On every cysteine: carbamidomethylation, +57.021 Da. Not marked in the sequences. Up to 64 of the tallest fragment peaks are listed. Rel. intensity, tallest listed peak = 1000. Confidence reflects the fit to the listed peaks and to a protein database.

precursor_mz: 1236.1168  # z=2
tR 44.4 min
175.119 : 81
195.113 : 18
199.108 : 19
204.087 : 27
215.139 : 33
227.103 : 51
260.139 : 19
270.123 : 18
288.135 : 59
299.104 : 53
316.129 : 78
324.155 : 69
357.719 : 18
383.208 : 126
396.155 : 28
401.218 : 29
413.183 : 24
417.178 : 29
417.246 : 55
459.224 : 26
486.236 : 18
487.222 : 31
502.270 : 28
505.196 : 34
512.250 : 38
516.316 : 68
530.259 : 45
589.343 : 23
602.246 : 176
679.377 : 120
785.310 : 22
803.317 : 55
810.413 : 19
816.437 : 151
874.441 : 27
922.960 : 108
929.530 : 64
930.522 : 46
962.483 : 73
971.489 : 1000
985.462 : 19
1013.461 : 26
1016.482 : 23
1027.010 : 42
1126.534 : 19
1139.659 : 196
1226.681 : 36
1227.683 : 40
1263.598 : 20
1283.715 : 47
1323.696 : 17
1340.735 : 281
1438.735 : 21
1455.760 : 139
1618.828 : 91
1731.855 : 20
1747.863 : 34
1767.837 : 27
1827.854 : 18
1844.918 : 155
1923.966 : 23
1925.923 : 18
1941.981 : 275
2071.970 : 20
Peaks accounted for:
y1: 175.119
int. PP: 195.113
int. EP-CO: 199.108
b2: 215.139
int. EP: 227.103
int. TW-CO: 260.139
int. TW-H2O: 270.123
int. TW: 288.135
int. WE: 316.129
int. EPP: 324.155
b3-H2O: 383.208
b3: 401.218
int. WEP: 413.183
int. TWE: 417.178
y3: 417.246
int. PPEY: 487.222
a4: 502.270
int. PEYD: 505.196
b4-H2O: 512.250
y4: 516.316
b4: 530.259
int. PPEYD: 602.246
y5: 679.377
y6: 816.437
y15²⁺: 874.441
y16²⁺: 922.960
y7: 929.530
y17-H2O²⁺: 962.483
y17²⁺: 971.489
b8: 1016.482
y18-H2O²⁺: 1027.010
y9: 1139.659
y10: 1226.681
y10 isotope: 1227.683
y11: 1283.715
y12-NH3: 1323.696
y12: 1340.735
y13-NH3: 1438.735
y13: 1455.760
y14: 1618.828
y15: 1747.863
y16: 1844.918
y17-H2O: 1923.966
y17: 1941.981
Putative IDs: {"LTWEPPEYDGGSPILHYVLER": "confident"}
Modified residues: none
Chemical formula: C115H167N27O34
Mass error: +0.9 ppm
Neutral mass: 2470.219 Da

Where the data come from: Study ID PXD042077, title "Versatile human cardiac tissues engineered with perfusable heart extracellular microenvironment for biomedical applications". The material is from Sus scrofa domesticus. Protease: trypsin. Mass spectrometer: Q Exactive HF. Fragmentation method: HCD.